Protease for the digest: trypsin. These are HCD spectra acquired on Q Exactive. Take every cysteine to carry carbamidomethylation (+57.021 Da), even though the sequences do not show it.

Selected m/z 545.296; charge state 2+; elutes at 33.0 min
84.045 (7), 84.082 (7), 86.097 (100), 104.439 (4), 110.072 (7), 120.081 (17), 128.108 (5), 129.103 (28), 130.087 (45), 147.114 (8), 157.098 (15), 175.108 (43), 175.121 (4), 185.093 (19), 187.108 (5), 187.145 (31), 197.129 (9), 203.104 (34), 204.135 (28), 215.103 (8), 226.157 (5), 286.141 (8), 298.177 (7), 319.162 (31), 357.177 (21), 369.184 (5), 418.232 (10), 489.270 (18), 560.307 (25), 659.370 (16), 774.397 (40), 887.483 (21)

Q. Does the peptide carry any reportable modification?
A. Yes, specifically deamidation on N9.

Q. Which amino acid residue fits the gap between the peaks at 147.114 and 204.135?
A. The match is glycine (G): gap 57.021, residue mass 57.021.

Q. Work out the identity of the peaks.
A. 147.114 -> y1 | 204.135 -> y2 | 319.162 -> y3 | 418.232 -> y4 | 489.270 -> y5 | 560.307 -> y6 | 659.370 -> y7 | 774.397 -> y8 | 887.483 -> y9 | 203.104 -> b2 | 129.103 -> y1-H2O | 130.087 -> y1-NH3 | 187.108 -> y2-NH3 | 185.093 -> b2-H2O | 298.177 -> b3-H2O | 175.108 -> a2 | 215.103 -> int(DV) | 286.141 -> int(DVA) | 357.177 -> int(DVAA) | 84.082 -> K-NH3 immonium | 86.097 -> L/I immonium

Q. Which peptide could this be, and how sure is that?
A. TTIDVAAVN(deam)GK
Conf.: 0.99